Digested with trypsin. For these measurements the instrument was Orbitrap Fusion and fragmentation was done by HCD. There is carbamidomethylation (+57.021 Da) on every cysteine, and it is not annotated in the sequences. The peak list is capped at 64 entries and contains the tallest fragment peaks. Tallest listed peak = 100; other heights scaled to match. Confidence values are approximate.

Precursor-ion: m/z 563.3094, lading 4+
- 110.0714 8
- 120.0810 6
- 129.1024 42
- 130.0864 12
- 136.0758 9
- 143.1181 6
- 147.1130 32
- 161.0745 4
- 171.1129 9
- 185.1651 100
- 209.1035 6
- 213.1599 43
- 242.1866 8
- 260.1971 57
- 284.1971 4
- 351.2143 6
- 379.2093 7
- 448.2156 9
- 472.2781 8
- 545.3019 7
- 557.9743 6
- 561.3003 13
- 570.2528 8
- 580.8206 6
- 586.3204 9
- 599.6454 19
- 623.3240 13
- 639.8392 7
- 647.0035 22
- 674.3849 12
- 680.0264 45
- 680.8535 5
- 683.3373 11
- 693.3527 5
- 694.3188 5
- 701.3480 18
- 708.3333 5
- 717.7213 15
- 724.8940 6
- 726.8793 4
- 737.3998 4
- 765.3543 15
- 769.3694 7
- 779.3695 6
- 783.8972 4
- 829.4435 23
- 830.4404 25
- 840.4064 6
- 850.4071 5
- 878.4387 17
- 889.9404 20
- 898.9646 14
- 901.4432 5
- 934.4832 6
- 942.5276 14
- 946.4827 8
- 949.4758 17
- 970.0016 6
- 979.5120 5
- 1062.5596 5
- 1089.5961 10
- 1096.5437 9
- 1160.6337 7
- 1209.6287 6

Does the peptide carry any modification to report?
No modification to report.

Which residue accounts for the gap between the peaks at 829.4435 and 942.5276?
The peaks are 113.0841 apart, matching leucine or isoleucine (L/I) with residue mass 113.0841.

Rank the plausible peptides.
VLVAAHGEEALAFLKDNPDIK
Estimated probability: 99%
Alternatives: none found

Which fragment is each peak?
147.11 y1
260.20 y2
472.28 y4
586.32 y5
701.35 y6
829.44 y7
942.53 y8
1089.60 y9
545.30 y9 2+
1160.63 y10
580.82 y10 2+
737.40 y13 2+
830.44 y15 2+
898.96 y16 2+
599.65 y16 3+
934.48 y17 2+
623.32 y17 3+
970.00 y18 2+
647.00 y18 3+
680.03 y19 3+
717.72 y20 3+
213.16 b2
129.10 y1-H2O
130.09 y1-NH3
242.19 y2-H2O
683.34 y6-H2O
185.17 a2
143.12 int(VA-CO)
171.11 int(VA)
209.10 int(AH)
284.20 int(LVA)
379.21 int(VAAH)
110.07 immonium H
120.08 immonium F

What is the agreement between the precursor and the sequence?
The m/z calculates to 563.3087, so the error is +1.3 ppm.

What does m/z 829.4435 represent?
m/z 829.4435 = y7; the last 7 residues (KDNPDIK), charge 1+.

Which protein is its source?
diguanylate cyclase (SMUL_0864, A0AA86AME1, Sulfurospirillum multivorans), residues 152 to 172.